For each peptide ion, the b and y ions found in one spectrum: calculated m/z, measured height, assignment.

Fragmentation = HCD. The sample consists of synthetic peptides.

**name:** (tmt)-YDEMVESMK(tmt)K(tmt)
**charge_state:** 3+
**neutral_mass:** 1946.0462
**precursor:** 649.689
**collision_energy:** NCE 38
Mass	intensity (%)	assignment
1179.717	5	y6
1083.487	10	b7
1080.649	22	y5
996.455	22	b6
951.606	16	y4
867.412	24	b5
864.574	7	y3
786.396	16	b9++
777.917	35	y9++
768.344	44	b4
733.534	15	y2
720.404	50	y8++
655.882	29	y7++
637.303	50	b3
590.362	27	y6++
540.828	24	y5++
508.260	91	b2
476.307	74	y4++
432.791	15	y3++
393.234	33	b1
376.276	100	y1
367.270	11	y2++

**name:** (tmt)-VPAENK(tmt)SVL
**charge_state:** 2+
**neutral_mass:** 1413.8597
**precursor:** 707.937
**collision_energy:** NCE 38
Mass	intensity (%)	assignment
1086.636	63	y8
989.583	4	y7
918.546	4	y6
789.503	8	y5
740.414	2	b5
675.460	5	y4
642.390	9	b8++
626.371	4	b4
592.856	12	b7++
549.340	5	b6++
543.821	6	y8++
497.328	2	b3
426.291	2	b2
329.239	100	b1
231.170	5	y2

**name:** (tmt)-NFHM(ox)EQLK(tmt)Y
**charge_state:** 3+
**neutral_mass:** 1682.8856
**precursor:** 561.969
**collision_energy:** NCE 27
Mass	intensity (%)	assignment
1056.560	6	y6
1032.477	1	b6
909.524	46	y5
904.418	6	b5
780.482	48	y4
775.376	3	b4
670.847	1	y8++
652.423	83	y3
628.340	68	b3
597.313	5	y7++
573.284	25	b7++
539.339	100	y2
528.784	12	y6++
516.742	75	b6++
491.282	38	b2
452.713	50	b5++
390.744	2	y4++
388.192	51	b4++
344.213	6	b1
314.674	57	b3++
182.081	4	y1

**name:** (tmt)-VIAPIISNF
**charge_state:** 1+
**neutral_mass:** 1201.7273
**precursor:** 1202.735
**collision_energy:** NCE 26
Mass	intensity (%)	assignment
1037.656	25	b8
923.613	29	b7
874.503	7	y8
836.581	73	b6
761.419	13	y7
723.497	52	b5
690.382	35	y6
610.413	6	b4
513.360	100	b3
480.245	4	y4
442.323	38	b2
367.161	1	y3
329.239	16	b1
280.129	2	y2

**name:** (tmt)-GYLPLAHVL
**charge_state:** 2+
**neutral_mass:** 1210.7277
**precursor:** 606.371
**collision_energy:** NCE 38
Mass	intensity (%)	assignment
981.572	1	b7
844.513	100	b6
773.476	43	b5
660.392	6	b4
649.403	1	y6
563.339	61	b3
540.824	3	b8++
491.290	19	b7++
450.255	14	b2
439.266	1	y4
368.229	9	y3
287.192	2	b1
231.170	3	y2

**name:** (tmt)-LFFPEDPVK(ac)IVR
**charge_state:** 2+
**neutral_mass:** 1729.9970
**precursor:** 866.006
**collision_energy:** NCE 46
Mass	intensity (%)	assignment
1094.620	2	y9
978.513	16	b6
868.525	3	y7
863.486	3	b5
753.498	84	y6
656.445	2	y5
637.391	33	b3
557.377	6	y4
490.323	56	b2
387.271	8	y3
343.254	100	b1
274.187	11	y2
175.119	62	y1

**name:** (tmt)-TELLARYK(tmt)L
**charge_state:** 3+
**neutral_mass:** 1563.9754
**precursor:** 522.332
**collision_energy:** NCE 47
Mass	intensity (%)	assignment
1076.630	2	b7
992.645	2	y6
879.561	3	y5
757.466	11	b5
686.429	30	b4
652.423	21	y3
617.890	4	y8++
573.345	73	b3
553.368	7	y7++
496.826	6	y6++
489.360	25	y2
460.260	100	b2
457.287	7	b6++
440.284	2	y5++
331.218	16	b1
132.102	6	y1

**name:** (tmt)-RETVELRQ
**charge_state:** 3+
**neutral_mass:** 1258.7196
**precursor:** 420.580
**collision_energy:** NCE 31
Mass	intensity (%)	assignment
874.463	7	y7
844.473	9	b5
745.420	20	y6
644.373	21	y5
545.304	65	y4
479.282	34	b6++
422.740	100	b5++
416.262	47	y3
358.219	9	b4++
308.684	13	b3++
303.178	5	y2
258.161	18	b2++
193.639	14	b1++
147.076	20	y1

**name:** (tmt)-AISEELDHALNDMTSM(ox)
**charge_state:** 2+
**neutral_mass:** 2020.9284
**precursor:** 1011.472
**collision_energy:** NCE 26
Mass	intensity (%)	assignment
1308.700	16	b10
1195.616	18	b9
1124.578	19	b8
1035.423	10	y9
987.520	21	b7
928.949	27	b15++
885.432	53	b14++
872.493	7	b6
834.909	50	b13++
827.327	7	y7
769.388	100	b12++
714.243	10	y6
711.875	27	b11++
654.854	18	b10++
598.311	19	b9++
562.793	6	b8++
485.173	10	y4
414.291	7	b2
354.133	8	y3
301.207	7	b1
253.085	11	y2
166.053	5	y1

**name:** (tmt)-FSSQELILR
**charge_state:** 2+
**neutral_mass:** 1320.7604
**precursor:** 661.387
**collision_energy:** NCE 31
Mass	intensity (%)	assignment
643.414	4	y5
551.303	16	b3
514.371	30	y4
464.271	12	b2
401.287	5	y3
377.239	21	b1
288.203	12	y2
175.119	100	y1

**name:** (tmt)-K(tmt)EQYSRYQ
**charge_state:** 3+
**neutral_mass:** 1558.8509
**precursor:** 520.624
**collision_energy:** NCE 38
Mass	intensity (%)	assignment
973.437	38	y7
844.395	42	y6
716.336	46	y5
553.273	34	y4
547.816	80	b5++
504.300	82	b4++
422.768	100	b3++
358.739	78	b2++
310.140	44	y2
294.218	34	b1++
147.076	92	y1

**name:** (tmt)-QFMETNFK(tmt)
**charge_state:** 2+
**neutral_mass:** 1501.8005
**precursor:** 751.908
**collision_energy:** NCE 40
Mass	intensity (%)	assignment
1145.586	7	y7
998.518	6	y6
980.471	11	b6
867.477	10	y5
866.428	8	b5
765.380	25	b4
738.435	19	y4
637.387	15	y3
636.338	23	b3
523.344	23	y2
505.297	47	b2
376.276	38	y1
358.229	100	b1

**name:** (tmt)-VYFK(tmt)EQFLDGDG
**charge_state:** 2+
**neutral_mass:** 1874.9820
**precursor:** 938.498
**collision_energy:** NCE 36
Mass	intensity (%)	assignment
1547.758	17	y11
1400.798	4	b7
1384.695	7	y10
1253.729	7	b6
1237.626	8	y9
1125.671	10	b5
996.628	6	b4
900.982	41	b11++
843.469	8	b10++
814.958	100	b9++
757.445	24	b8++
700.903	48	b7++
639.370	15	b3
627.368	61	b6++
492.302	23	b2
476.199	2	y5
363.115	3	y4
329.239	40	b1